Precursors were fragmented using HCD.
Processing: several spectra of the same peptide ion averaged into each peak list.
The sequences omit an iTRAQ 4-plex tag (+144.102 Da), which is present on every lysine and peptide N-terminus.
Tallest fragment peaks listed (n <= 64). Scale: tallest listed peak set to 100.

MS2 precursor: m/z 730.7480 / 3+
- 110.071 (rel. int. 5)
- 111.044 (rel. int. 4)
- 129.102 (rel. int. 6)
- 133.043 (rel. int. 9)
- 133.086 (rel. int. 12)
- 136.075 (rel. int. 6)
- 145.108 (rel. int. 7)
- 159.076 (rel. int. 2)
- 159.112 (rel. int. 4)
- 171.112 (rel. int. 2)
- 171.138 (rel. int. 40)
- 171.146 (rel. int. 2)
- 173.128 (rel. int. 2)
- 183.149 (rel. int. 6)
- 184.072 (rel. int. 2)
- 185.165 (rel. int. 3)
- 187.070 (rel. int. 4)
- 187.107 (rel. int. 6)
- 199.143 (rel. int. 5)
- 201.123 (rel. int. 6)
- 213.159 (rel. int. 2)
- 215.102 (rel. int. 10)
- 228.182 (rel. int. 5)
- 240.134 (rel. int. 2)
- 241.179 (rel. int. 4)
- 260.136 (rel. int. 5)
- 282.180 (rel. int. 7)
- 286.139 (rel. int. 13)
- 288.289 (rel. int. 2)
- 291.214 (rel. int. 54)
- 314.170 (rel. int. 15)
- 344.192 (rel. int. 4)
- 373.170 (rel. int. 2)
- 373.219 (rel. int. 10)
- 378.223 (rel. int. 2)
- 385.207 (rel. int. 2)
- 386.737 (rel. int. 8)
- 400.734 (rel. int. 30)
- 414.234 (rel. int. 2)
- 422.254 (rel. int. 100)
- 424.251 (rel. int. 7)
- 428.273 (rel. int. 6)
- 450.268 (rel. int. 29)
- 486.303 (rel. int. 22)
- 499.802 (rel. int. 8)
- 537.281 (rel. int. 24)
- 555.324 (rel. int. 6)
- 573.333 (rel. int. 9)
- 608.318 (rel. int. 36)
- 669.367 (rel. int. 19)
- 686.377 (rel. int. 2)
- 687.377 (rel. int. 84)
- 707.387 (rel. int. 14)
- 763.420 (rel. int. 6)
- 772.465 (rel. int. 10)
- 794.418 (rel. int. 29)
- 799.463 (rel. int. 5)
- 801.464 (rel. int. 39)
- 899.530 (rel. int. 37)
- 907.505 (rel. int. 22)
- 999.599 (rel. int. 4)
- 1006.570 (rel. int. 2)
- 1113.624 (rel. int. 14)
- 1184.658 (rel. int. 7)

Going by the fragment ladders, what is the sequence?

Converting the precursor at m/z 730.7480 (3+) to neutral mass gives 2189.222 Da.

With water plus a proton (19.018) as the starting point, the y ladder from the C-terminus reads:
y1 291.214: +272.196 = K(+144.10)
y2 422.254: +131.040 = M
y3 537.281: +115.027 = D
y4 608.318: +71.037 = A
y5 707.387: +99.069 = V
y6 794.418: +87.031 = S
y7 907.505: +113.087 = L/I
y8 1006.570: +99.065 = V
Remaining mass between the last y ion and MH+: 1183.66 = unidentified residues

With a proton (1.007) as the starting point, the b ladder from the N-terminus reads:
b1 260.136: +259.129 = D with the terminal +144.10
b2 373.219: +113.083 = L/I
b3 486.303: +113.084 = L/I
b4 573.333: +87.030 = S
b5 687.377: +114.044 = N
b7 899.530: +212.153 = a gap (could be L/I + V, in either order)
b9 1113.624: +214.094 = a gap (could be D + V, in either order)
b10 1184.658: +71.034 = A

Combined: DLLSN[gap 212.153][gap 214.094]AVLSVADMK. These steps give only the mass of each gap. I and L are not distinguished.

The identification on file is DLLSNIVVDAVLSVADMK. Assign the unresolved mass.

IV weighs 212.152, for the gap of 212.153.
VD weighs 214.095, for the gap of 214.094.
Whole peptide: calculated 2189.222 Da, measured 2189.222.

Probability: 0.99
Peaks accounted for:
- 145.11: intact tag
- 159.08: int DA-CO
- 159.11: int SV-CO
- 171.11: int AV
- 171.15: int VV-CO
- 173.13: int LS-CO
- 185.17: int IV-CO
- 187.07: int DA
- 187.11: int SV
- 199.14: int VV
- 201.12: int LS
- 213.16: int IV
- 215.10: int VD
- 260.14: b1
- 286.14: int VDA
- 291.21: y1
- 314.17: int VVD
- 373.17: int SVAD
- 373.22: b2
- 385.21: int VVDA
- 414.23: int SNIV
- 422.25: y2
- 486.30: b3
- 537.28: y3
- 555.32: b4-H2O
- 573.33: b4
- 608.32: y4
- 669.37: b5-H2O
- 687.38: b5
- 707.39: y5
- 794.42: y6
- 899.53: b7
- 907.51: y7
- 1006.57: y8
- 1113.62: b9
- 1184.66: b10